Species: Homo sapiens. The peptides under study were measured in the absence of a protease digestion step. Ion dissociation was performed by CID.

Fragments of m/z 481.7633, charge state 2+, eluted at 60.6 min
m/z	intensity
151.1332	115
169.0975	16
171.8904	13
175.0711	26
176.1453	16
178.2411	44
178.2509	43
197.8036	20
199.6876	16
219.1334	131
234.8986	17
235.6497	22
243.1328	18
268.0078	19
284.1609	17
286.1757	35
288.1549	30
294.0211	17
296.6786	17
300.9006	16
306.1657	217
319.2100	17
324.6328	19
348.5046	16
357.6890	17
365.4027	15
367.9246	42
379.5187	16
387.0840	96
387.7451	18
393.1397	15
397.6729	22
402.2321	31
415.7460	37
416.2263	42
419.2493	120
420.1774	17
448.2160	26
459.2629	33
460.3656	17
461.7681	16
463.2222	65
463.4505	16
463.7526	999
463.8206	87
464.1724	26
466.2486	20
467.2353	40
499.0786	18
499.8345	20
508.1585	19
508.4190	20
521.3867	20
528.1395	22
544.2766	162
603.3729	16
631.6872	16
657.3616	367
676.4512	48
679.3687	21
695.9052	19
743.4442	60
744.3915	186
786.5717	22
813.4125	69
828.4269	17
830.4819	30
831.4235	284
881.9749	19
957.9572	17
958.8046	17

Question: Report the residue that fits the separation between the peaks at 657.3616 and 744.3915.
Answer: The peaks are 87.0299 apart, matching serine (S) with residue mass 87.0320.

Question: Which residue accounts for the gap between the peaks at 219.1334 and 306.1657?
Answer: It works out to 87.0323, which fits serine (S) (residue mass 87.0320).

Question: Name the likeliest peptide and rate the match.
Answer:
1. VPSPYLSSL - confident

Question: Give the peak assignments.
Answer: 219.1334 = y2, 284.1609 = b3, 288.1549 = y3-H2O, 306.1657 = y3, 419.2493 = y4, 544.2766 = b5, 657.3616 = b6, 679.3687 = y6, 744.3915 = b7, 813.4125 = b8-H2O, 831.4235 = b8

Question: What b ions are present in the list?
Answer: b3, b5, b6, b7 and b8.

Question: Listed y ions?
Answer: y2, y3, y4 and y6.

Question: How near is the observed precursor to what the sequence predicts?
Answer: Calculated m/z: 481.7633; error: 0.0 ppm.

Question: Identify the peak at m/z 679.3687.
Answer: Ion: y6. m/z: 679.3687. Corresponds to the last 6 residues (PYLSSL), charge 1+.